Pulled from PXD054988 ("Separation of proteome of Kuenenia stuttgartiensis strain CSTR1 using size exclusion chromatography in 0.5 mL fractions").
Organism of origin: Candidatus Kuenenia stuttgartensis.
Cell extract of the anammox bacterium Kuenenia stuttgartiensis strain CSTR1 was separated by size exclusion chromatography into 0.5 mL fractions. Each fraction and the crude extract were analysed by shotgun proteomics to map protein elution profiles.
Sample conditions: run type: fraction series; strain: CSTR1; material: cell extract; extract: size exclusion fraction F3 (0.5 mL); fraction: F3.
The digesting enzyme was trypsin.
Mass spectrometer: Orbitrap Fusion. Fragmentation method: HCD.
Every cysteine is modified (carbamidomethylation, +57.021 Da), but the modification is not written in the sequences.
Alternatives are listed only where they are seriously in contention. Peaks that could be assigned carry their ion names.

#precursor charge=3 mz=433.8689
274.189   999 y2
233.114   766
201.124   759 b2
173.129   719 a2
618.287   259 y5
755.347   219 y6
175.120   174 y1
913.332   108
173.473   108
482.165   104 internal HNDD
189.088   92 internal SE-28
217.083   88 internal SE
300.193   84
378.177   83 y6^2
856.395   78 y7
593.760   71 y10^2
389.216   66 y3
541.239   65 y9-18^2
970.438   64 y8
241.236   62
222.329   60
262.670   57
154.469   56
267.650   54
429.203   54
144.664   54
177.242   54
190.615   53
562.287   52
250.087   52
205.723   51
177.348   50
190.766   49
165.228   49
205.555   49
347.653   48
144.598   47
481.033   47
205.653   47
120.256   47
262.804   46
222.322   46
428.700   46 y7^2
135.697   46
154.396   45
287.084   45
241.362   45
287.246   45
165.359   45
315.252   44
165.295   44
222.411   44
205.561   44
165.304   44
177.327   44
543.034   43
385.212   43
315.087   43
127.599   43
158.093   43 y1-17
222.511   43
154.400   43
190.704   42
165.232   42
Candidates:
#1 LSENTHNDDVR	99%
Elemental formula: C51H82N18O22; Monoisotopic mass: 1298.5851 Da; Matched intensity: 56%; Bonds covered: 9 of 10; Taxon: Kuenenia stuttgartiensis; Observed mass: 1298.585 Da; Order taken from the database: N7-D8